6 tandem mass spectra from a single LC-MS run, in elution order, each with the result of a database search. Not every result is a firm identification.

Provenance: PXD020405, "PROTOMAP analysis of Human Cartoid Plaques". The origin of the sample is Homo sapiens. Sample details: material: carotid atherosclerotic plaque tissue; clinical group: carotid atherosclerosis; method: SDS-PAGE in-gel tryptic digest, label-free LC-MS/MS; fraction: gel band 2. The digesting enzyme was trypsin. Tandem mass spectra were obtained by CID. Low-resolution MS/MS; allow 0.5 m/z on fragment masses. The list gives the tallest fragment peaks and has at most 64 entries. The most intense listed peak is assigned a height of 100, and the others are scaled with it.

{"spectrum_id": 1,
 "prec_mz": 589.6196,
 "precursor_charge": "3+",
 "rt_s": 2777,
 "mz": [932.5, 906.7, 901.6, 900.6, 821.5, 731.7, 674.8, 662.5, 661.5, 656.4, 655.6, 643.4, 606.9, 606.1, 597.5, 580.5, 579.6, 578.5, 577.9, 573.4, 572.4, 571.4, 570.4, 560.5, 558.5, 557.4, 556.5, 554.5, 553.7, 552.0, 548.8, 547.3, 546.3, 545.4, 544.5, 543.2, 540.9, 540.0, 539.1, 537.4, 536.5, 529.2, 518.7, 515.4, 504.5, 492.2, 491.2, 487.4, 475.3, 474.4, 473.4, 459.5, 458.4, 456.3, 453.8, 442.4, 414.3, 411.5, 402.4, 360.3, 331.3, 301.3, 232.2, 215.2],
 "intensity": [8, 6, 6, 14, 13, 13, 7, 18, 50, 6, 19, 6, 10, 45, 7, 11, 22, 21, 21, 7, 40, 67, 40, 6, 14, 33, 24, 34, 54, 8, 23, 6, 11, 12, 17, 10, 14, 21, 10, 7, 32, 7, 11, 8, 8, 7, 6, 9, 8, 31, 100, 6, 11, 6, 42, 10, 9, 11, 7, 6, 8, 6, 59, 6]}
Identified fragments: y(5)²⁺ at 232.2 | y(7) at 661.5 | y(8) at 821.5 | y(8)²⁺ at 411.5 | y(10)²⁺ at 518.7 | y(11)²⁺ at 606.1 | y(12)²⁺ at 655.6 | b(4) at 458.4 | b(5) at 557.4 | b(9)²⁺ at 553.7 | y(7)-H2O at 643.4 | y(7)²⁺ or a(3) at 331.3 | b(5)+i at 558.5 | y(7)+i at 662.5
Hits:
1) TKEVVC[+71.0371]TNC[+57.0215]PTGTTGK (confidence 0.35)

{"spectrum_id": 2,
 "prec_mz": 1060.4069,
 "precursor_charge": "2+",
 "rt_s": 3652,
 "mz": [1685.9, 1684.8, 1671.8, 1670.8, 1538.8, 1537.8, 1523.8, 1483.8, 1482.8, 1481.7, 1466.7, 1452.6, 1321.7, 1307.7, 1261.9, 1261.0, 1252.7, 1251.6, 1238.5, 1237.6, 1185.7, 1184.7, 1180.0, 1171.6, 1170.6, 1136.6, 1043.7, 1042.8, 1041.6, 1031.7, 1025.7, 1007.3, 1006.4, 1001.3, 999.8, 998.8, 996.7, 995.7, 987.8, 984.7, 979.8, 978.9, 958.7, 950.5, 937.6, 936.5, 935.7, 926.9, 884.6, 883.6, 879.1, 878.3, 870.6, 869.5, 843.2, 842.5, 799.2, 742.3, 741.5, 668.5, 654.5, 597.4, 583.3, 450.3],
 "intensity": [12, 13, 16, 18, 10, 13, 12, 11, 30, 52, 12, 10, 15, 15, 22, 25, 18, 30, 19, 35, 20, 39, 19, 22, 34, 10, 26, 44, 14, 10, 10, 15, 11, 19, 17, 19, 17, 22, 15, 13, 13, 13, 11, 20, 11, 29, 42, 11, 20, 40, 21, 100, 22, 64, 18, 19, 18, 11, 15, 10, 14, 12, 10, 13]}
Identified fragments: none
Hits: unknown

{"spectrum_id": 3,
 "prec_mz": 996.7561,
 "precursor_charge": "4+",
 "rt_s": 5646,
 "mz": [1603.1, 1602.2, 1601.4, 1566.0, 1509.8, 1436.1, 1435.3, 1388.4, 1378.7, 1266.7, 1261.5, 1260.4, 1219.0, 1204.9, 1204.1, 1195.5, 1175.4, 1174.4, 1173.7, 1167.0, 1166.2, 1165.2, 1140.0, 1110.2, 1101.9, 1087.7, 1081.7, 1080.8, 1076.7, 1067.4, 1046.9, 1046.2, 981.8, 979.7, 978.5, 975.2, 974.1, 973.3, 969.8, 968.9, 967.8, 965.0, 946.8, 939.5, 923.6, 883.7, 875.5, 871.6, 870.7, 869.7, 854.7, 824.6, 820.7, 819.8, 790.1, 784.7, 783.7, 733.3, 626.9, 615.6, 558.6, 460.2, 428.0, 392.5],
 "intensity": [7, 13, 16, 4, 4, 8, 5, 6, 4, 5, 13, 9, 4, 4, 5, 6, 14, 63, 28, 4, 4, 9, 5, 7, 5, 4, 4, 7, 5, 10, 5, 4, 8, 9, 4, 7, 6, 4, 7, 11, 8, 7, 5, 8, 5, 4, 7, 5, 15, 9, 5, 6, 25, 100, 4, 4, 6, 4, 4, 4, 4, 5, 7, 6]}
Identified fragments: y(15)²⁺ at 819.8 | y(20)²⁺ at 1140.0 | y(21)²⁺ at 1204.1 | y(22)²⁺ at 1260.4 | y(25)³⁺ at 968.9 | b(8) at 967.8 | b(17)²⁺ at 1046.2 | b(18)²⁺ at 1110.2 | b(19)²⁺ at 1174.4 | b(23)²⁺ at 1378.7 | b(24)²⁺ at 1435.3 | b(27)²⁺ at 1601.4 | b(19)-H2O²⁺ at 1165.2 | a(8) at 939.5 | y(19)-H2O²⁺ or y(19)-NH3²⁺ at 1067.4
Hits:
1) RAQQEQLLLQKQLQQQ[+0.9840]QQQPPSQLC[+57.0215]TAPASSHER (confidence 0.15)
2) RAQQEQLLLQKQLQQ[+0.9840]QQQQPPSQLC[+57.0215]TAPASSHER (confidence 0.15)
3) RAQQEQLLLQKQLQQQQ[+0.9840]QQPPSQLC[+57.0215]TAPASSHER (confidence 0.15)
4) RAQQEQLLLQKQ[+0.9840]LQQQQQQPPSQLC[+57.0215]TAPASSHER (confidence 0.05)
Same sequence; the site is what is uncertain.

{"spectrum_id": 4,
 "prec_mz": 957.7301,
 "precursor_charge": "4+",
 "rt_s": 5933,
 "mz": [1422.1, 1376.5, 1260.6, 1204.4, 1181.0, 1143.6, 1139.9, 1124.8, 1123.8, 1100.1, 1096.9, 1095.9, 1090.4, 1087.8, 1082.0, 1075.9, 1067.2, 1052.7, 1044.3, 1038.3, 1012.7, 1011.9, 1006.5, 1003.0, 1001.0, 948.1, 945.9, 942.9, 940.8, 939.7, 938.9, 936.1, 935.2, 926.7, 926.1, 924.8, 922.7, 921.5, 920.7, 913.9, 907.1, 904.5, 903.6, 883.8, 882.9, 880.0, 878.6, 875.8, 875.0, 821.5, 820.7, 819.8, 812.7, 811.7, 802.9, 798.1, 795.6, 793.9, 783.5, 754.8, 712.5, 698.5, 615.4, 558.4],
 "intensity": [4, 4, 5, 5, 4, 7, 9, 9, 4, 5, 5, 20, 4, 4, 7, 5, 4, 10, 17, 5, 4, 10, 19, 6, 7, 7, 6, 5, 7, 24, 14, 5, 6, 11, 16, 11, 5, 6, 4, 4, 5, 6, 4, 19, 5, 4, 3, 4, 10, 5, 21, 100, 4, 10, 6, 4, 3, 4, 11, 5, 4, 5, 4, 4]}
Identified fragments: y(5) at 615.4 | y(7) at 783.5 | y(15)²⁺ at 819.8 | y(17)²⁺ at 948.1 | y(21)²⁺ at 1204.4 | y(29)³⁺ at 1124.8 | b(6) at 698.5 | b(7) at 811.7 | b(8) at 924.8 | b(9) at 1052.7 | b(10) at 1181.0 | b(12) at 1422.1 | b(18)²⁺ at 1095.9 | y(23)³⁺ or y(16)²⁺ at 883.8 | b(7)+i at 812.7
Hits:
1) AQQEQLLLQKQLQQQQQQPPSQ[+0.9840]LC[+57.0215]TAPASSHER (confidence 0.40)
2) AQQEQLLLQKQLQQQQQQ[+0.9840]PPSQLC[+57.0215]TAPASSHER (confidence 0.30)
3) AQQEQLLLQKQLQQQQQ[+0.9840]QPPSQLC[+57.0215]TAPASSHER (confidence 0.15)
4) AQQEQLLLQKQLQQQQ[+0.9840]QQPPSQLC[+57.0215]TAPASSHER (confidence 0.05)
Same sequence; the site is what is uncertain.

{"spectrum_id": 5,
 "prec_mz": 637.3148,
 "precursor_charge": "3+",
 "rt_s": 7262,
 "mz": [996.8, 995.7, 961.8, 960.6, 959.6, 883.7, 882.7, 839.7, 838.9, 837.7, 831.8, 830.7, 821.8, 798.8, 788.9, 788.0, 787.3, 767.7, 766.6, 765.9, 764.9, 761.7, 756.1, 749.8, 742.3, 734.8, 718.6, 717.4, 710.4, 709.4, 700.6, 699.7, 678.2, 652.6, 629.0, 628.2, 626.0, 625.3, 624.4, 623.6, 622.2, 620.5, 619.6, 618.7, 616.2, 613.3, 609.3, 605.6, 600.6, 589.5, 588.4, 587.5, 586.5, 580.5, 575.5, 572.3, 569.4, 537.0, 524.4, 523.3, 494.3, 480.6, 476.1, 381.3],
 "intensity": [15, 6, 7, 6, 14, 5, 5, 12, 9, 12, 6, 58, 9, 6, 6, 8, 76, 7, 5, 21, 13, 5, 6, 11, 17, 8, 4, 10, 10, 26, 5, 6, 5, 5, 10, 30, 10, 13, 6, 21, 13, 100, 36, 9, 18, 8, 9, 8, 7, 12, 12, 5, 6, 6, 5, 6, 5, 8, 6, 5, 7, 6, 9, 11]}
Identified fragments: y(3) at 381.3 | y(4) at 494.3 | y(6) at 709.4 | y(14)²⁺ at 839.7 | b(5) at 588.4 | b(6) at 717.4 | b(8) at 959.6 | b(9)²⁺ at 537.0 | y(14)-H2O²⁺ or b(7) at 830.7 | y(6)+i at 710.4 | b(8)+i at 960.6
Hits:
1) TMQNLEIELQ[+0.9840]SQLSM[+15.9949]K (confidence 0.30)
2) TMQNLEIELQSQLSM[+15.9949]K selected as M+1 (confidence 0.30)
3) TMQN[+0.9840]LEIELQSQLSM[+15.9949]K (confidence 0.15)
4) TMQNLEIELQSQ[+0.9840]LSM[+15.9949]K (confidence 0.15)

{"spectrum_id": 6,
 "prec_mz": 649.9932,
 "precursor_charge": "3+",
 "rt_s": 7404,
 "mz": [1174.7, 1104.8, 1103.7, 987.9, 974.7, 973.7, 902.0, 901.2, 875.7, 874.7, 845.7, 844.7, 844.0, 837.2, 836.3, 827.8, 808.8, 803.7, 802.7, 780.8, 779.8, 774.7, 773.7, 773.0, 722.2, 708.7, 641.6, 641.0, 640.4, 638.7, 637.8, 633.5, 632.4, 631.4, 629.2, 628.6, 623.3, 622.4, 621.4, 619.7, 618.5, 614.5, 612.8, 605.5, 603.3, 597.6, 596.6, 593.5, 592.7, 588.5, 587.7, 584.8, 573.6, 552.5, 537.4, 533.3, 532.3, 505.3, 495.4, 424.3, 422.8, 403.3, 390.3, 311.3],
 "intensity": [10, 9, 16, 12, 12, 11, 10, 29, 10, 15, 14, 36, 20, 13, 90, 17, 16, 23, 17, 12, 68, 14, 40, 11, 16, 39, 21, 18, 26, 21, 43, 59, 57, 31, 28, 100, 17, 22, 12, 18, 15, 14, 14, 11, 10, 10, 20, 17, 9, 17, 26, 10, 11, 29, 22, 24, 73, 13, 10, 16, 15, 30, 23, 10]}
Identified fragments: y(4) at 403.3 | y(5) at 532.3 | y(7) at 773.7 | y(8)²⁺ at 422.8 | y(9) at 973.7 | y(13)²⁺ at 722.2 | y(14)²⁺ at 779.8 | y(15)²⁺ at 836.3 | b(3) at 390.3 | b(4) at 505.3 | b(5) at 618.5 | b(8) at 974.7 | b(9) at 1103.7 | b(9)²⁺ at 552.5 | b(10) at 1174.7 | b(12)²⁺ at 708.7 | b(13)²⁺ at 773.0 | b(14)²⁺ at 808.8 | b(15)²⁺ at 844.0 | y(5)+i at 533.3 | y(7)+i at 774.7 | b(9)+i at 1104.8
Hits:
1) M[+15.9949]EIDLKDLEAQIEAANK selected as M+1 (confidence 0.40)
2) M[+15.9949]EIDLKDLEAQ[+0.9840]IEAANK (confidence 0.40)
3) M[+15.9949]EIDLKDLEAQIEAAN[+0.9840]K (confidence 0.05)